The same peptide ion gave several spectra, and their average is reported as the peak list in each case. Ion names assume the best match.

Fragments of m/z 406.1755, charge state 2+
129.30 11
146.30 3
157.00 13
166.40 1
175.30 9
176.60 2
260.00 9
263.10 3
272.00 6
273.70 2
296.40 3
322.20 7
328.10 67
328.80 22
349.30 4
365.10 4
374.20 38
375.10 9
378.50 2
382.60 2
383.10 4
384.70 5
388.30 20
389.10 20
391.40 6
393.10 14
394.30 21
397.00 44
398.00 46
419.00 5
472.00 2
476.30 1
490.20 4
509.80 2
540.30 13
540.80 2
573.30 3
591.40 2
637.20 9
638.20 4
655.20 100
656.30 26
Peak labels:
m/z 157.00: b2
m/z 175.30: y1
m/z 272.00: b3
m/z 322.20: y2
m/z 328.10: y5++
m/z 393.10: y3
m/z 397.00: parent-H2O++
m/z 398.00: parent-NH3++
m/z 419.00: b4
m/z 490.20: b5
m/z 540.30: y4
m/z 637.20: b6
m/z 655.20: y5
m/z 656.30: y5 isotope
Assignment: GVDM(ox)AM(ox)R, 99%
Chemical formula: C30H54N10O12S2 | Calculated mass: 810.3364 Da | From protein: Bifunctional protein PutA (putA, P09546) | Location: 247-253 | Order taken from the database: G1-V2

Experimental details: This one is from Escherichia coli. Ions fragmented via CID. Low-resolution MS/MS; allow 0.5 m/z on fragment masses.